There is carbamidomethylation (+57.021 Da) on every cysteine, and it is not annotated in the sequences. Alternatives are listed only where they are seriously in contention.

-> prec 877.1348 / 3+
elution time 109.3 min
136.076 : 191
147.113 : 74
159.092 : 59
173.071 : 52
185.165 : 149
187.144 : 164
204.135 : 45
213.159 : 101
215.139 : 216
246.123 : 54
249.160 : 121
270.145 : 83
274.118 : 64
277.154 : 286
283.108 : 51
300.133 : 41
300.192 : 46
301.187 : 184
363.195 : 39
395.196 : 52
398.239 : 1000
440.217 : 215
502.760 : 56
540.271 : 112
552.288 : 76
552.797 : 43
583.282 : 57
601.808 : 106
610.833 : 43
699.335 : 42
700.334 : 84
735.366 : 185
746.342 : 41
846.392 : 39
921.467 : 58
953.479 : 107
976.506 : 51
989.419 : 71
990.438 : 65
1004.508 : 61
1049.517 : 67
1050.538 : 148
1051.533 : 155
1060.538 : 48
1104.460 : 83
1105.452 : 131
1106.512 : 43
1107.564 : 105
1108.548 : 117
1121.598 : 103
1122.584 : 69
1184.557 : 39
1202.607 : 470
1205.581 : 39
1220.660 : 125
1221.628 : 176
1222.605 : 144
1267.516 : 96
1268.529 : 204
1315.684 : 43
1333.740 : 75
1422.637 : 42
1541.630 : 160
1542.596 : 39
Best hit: PGTVGQPQGVTVVILDDNDNVLPPGK (confidence 0.90)
PTMs: none | Elemental formula: C115H189N31O39 | Precursor error: +2.5 ppm | Explained intensity: 31% | Neutral mass: 2628.383 Da
Annotation: 398.24 = y4 | 301.19 = y3 | 1051.53 = y10-18 13C | 1050.54 = y10-18 | 1220.66 = b13 | 540.27 = b6 | 1121.60 = b12 | 1333.74 = b14 | 147.11 = y1 | 1004.51 = b11-18 | 921.47 = b10 | 583.28 = y11-18^2 | 300.19 = int VTV | 204.14 = y2

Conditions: Enzymatic digestion was performed using trypsin. Ion dissociation was performed by HCD.